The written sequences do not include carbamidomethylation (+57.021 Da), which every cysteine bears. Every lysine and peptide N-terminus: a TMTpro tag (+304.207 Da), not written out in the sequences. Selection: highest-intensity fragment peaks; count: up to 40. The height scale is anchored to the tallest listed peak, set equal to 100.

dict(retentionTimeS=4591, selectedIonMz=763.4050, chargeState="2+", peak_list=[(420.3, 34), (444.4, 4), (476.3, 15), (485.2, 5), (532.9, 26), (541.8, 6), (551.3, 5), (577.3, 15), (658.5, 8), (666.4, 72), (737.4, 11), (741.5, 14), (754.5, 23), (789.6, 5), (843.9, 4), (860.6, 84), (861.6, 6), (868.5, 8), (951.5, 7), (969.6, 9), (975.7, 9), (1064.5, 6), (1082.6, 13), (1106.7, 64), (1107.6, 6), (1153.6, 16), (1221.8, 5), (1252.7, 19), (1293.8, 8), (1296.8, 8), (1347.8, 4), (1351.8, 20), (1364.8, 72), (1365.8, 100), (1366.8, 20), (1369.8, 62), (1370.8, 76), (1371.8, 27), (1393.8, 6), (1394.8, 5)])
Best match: DMDAMTLAVVR (confident)
Mods: only the fixed ones
Elemental formula: C58[13C]7H113N15[15N]2O20S2
Explained intensity: 47%
Cleavages seen: 10 of 10
Observed mass: 1524.795 Da
Annotated peaks: y8 (860.6), b3 (666.4), y10 (1106.7), b1 (420.3), precursor-H2O^2 (754.5), b10 (1351.8), b9 (1252.7), b8 (1153.6), b7 (1082.6), b4 (737.4), y9 (975.7), b6 (969.6), b5 (868.5), y6 (658.5), b6-H2O (951.5), b7-H2O (1064.5), y10 iso1 (1107.6), y8 iso1 (861.6), y7 (789.6), b2 (551.3), y4 (444.4)

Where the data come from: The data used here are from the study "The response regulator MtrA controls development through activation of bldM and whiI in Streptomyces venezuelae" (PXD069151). Sample organism: Streptomyces venezuelae. Sample details: strain: NRRL B-65442; material: mycelium from agar colonies; time: 5 days; mixed channels: wild type and mtrA deletion, each on MYM agar and R2YE agar; genome: NZ_CP018074.1. Digestion: trypsin. How were the spectra acquired? On Orbitrap Eclipse, using CID. Low-resolution MS/MS; allow 0.5 m/z on fragment masses.